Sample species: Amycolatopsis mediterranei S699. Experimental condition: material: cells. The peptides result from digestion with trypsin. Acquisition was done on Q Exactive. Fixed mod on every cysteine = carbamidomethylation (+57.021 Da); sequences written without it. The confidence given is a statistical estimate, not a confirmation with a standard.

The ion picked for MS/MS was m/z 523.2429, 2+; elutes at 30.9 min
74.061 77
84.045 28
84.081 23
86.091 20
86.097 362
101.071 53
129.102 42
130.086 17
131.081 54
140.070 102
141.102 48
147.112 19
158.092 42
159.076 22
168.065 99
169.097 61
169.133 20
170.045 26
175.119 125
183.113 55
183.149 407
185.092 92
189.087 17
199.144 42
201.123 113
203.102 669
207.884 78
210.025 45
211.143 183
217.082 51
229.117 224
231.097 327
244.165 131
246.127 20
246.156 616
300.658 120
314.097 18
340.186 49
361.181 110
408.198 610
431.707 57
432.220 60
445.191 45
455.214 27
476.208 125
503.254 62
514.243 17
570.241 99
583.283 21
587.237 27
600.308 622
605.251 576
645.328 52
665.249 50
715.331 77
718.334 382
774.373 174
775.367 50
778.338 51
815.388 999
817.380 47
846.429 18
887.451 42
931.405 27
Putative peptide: TEPLEDDAR
Confidence: 99%
Calculated mass: 1044.4724 Da | Share of listed intensity explained: 65% | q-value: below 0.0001 | From protein: Short-chain dehydrogenase/reductase SDR (RAM_00525, A0A9R0NQ72) | Residues: 129-137 | Taxon: Amycolatopsis mediterranei | Neutral mass: 1044.471 Da | Stretches of unproven order: T1-E2
Matched peaks:
74.061 77 a1
84.045 28 Imm-E-H2O
84.081 23 unassigned
86.091 20 unassigned
86.097 362 Imm-L/I
101.071 53 unassigned
129.102 42 unassigned
130.086 17 unassigned
131.081 54 unassigned
140.070 102 unassigned
141.102 48 unassigned
147.112 19 unassigned
158.092 42 y1-NH3
159.076 22 unassigned
168.065 99 unassigned
169.097 61 unassigned
169.133 20 unassigned
170.045 26 unassigned
175.119 125 y1
183.113 55 unassigned
183.149 407 int. PL-CO
185.092 92 unassigned
189.087 17 unassigned
199.144 42 unassigned
201.123 113 unassigned
203.102 669 a2
207.884 78 unassigned
210.025 45 unassigned
211.143 183 int. PL
217.082 51 unassigned
229.117 224 unassigned
231.097 327 b2
244.165 131 unassigned
246.127 20 unassigned
246.156 616 y2
300.658 120 unassigned
314.097 18 unassigned
340.186 49 int. EPL
361.181 110 y3
408.198 610 y7 2+
431.707 57 unassigned
432.220 60 unassigned
445.191 45 unassigned
455.214 27 int. PLED
476.208 125 y4
503.254 62 unassigned
514.243 17 unassigned
570.241 99 int. PLEDD
583.283 21 unassigned
587.237 27 y5-H2O
600.308 622 unassigned
605.251 576 y5
645.328 52 unassigned
665.249 50 unassigned
715.331 77 unassigned
718.334 382 y6
774.373 174 unassigned
775.367 50 unassigned
778.338 51 unassigned
815.388 999 y7
817.380 47 unassigned
846.429 18 unassigned
887.451 42 unassigned
931.405 27 unassigned
Likely co-fragmented peptide: LDTDPAGEAR/2 at m/z 522.75, with b2 229.117, y4 432.220, b4 445.191, y5 503.254, y6 600.308, y7 715.331, y9 931.405